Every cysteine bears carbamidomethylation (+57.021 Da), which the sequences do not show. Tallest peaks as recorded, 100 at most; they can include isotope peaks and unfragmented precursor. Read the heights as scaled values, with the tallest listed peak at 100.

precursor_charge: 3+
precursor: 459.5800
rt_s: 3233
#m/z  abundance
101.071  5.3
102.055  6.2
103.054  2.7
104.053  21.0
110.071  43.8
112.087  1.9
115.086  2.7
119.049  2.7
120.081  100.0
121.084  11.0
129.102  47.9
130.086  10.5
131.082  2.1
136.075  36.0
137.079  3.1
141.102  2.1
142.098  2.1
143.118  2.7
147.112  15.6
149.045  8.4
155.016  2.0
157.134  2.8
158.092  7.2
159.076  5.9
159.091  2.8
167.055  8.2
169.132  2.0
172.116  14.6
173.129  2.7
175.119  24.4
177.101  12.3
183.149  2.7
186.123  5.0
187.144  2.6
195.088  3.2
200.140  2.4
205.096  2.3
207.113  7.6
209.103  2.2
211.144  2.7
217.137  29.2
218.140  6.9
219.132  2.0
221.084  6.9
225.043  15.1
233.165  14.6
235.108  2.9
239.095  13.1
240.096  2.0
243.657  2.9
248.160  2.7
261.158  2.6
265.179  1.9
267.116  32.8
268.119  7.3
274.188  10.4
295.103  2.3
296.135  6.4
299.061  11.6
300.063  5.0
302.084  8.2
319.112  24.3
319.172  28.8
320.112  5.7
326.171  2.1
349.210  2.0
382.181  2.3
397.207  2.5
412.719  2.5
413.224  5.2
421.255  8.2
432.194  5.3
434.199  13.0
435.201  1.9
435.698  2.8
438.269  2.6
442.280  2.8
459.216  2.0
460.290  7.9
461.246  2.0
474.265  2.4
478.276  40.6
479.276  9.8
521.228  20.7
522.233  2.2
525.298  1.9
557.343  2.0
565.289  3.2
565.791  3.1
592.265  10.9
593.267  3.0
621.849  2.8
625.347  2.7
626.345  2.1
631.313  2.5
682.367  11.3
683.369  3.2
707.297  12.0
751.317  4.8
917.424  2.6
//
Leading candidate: FLKAPLDASDSGR
ID confidence: fairly confident
Modifications: none
Molecular formula: C60H97N17O20
Share of listed intensity explained: 30%
Protein: Bromodomain adjacent to zinc finger domain protein 1A (BAZ1A, Q9NRL2)
Protein positions: 1095-1107
Species: Homo sapiens
Fragment assignments: 175.119: y1; 319.172: y3; 434.199: y4; 521.228: y5; 592.265: y6; 707.297: y7; 917.424: y9; 261.158: b2; 557.343: b5; 158.092: y1-NH3; 186.123: b3-H2O^2+; 442.280: b4-H2O; 233.165: a2; 326.171: internal PLD; 397.207: internal APLD; 112.087: imm(R-NH3); 120.081: imm(F); 121.084: imm(F) iso1; 435.201: y4 iso1; 522.233: y5 iso1; 593.267: y6 iso1

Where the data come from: This one is from Homo sapiens. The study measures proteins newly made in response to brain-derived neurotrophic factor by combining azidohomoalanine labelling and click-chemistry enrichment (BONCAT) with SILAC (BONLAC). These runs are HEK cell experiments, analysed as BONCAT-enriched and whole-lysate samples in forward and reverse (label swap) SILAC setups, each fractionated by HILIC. Recorded for this sample: material: cultured cells; fraction: HILIC fraction 11. The peptides result from digestion with trypsin. The fragmentation method was HCD.